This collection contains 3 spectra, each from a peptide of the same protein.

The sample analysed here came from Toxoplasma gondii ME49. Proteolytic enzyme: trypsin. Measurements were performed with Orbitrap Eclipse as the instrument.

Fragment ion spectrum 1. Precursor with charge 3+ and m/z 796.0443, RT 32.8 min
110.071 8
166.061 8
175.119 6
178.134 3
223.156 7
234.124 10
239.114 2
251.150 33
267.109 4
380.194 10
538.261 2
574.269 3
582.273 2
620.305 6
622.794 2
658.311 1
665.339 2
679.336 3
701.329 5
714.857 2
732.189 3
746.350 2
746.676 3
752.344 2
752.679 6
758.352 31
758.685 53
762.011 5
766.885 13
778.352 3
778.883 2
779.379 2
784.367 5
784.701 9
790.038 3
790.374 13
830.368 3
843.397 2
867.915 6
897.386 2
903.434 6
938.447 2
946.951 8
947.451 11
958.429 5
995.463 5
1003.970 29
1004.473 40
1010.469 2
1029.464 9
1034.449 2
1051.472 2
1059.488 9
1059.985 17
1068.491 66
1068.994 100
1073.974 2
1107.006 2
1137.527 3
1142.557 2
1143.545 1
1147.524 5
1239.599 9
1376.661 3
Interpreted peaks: {"175.119": "y1+", "538.261": "y4+", "701.329": "y5+", "830.368": "y6+", "958.429": "y7+", "1029.464": "y8+", "1142.557": "y9+", "1239.599": "y10+", "620.305": "y10++", "1376.661": "y11+", "766.885": "y12++", "867.915": "y14++", "903.434": "y15++", "946.951": "y16++", "1003.970": "y17++", "1068.491": "y18++", "758.352": "y19+++", "251.150": "b2+", "380.194": "b3+", "1010.469": "b9+", "1147.524": "b10+", "574.269": "b10++", "622.794": "b11++", "679.336": "b12++", "714.857": "b13++", "778.883": "b14++", "843.397": "b15++", "995.463": "y17-NH3++", "1059.488": "y18-H2O++", "1059.985": "y18-NH3++", "223.156": "a2+", "790.038": "p-H2O+++", "790.374": "p-NH3+++", "239.114": "internal HE-CO", "267.109": "internal HE", "110.071": "H immonium", "758.685": "y19+++ isotope", "779.379": "b14++ isotope", "947.451": "y16++ isotope", "1004.473": "y17++ isotope", "1068.994": "y18++ isotope"}
Best match: LHENSASDRHPLAQEYFSER
Confidence: firm

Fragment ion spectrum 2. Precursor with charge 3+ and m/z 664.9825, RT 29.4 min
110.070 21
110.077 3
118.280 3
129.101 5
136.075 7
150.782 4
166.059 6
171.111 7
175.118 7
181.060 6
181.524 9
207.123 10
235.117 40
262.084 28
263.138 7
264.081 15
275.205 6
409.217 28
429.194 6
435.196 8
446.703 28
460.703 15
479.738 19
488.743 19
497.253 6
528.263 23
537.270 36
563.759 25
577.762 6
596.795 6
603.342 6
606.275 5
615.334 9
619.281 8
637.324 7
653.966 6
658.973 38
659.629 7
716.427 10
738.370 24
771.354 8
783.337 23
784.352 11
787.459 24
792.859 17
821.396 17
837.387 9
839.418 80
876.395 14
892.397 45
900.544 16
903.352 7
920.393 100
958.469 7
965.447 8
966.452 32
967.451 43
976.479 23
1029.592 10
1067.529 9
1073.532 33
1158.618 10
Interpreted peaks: {"175.118": "y1+", "409.217": "y3+", "637.324": "y5+", "738.370": "y6+", "839.418": "y7+", "976.479": "y8+", "488.743": "y8++", "1073.532": "y9+", "537.270": "y9++", "837.387": "y14++", "435.196": "b3+", "783.337": "b6+", "920.393": "b7+", "460.703": "b7++", "577.762": "b9++", "792.859": "b13++", "958.469": "y8-H2O+", "479.738": "y8-H2O++", "528.263": "y9-H2O++", "596.795": "y10-H2O++", "771.354": "y13-NH3++", "619.281": "b10-H2O++", "784.352": "b13-NH3++", "892.397": "a7+", "658.973": "p-H2O+++", "207.123": "internal HP-CO", "235.117": "internal HP", "429.194": "internal GHPH", "110.070": "H immonium", "136.075": "Y immonium"}
Best match: YRDQYGHPHTTLDFSR
Confidence: firm

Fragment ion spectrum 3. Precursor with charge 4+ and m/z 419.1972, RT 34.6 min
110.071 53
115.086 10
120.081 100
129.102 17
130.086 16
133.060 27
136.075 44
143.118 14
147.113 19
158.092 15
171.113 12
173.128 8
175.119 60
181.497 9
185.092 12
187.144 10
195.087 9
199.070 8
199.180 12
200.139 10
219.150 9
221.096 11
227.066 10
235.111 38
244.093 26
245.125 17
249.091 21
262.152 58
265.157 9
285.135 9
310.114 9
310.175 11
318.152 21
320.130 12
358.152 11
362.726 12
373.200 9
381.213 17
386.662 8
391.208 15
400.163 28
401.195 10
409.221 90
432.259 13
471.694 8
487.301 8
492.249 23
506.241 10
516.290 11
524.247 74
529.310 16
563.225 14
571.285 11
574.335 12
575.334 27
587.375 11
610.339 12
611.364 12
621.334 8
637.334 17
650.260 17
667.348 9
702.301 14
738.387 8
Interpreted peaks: {"175.119": "y1+", "262.152": "y2+", "409.221": "y3+", "524.247": "y4+", "637.334": "y5+", "738.387": "y6+", "244.093": "b2+", "158.092": "y1-NH3+", "245.125": "y2-NH3+", "391.208": "y3-H2O+", "506.241": "y4-H2O+", "227.066": "b2-NH3+", "195.087": "internal GH", "235.111": "internal FS", "358.152": "internal YGH", "110.071": "H immonium", "120.081": "F immonium", "136.075": "Y immonium"}
Best match: DQYGHPHTTLDFSR
Confidence: firm

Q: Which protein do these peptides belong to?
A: Photosensitized INA-labeled protein PHIL1 (PHIL1, A0A125YLV0).

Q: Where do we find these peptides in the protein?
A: LHENSASDRHPLAQEYFSER (20-39), YRDQYGHPHTTLDFSR (150-165), DQYGHPHTTLDFSR (152-165).

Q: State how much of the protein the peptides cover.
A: Of the 165 residues in the protein, the peptides cover 36, or 22%.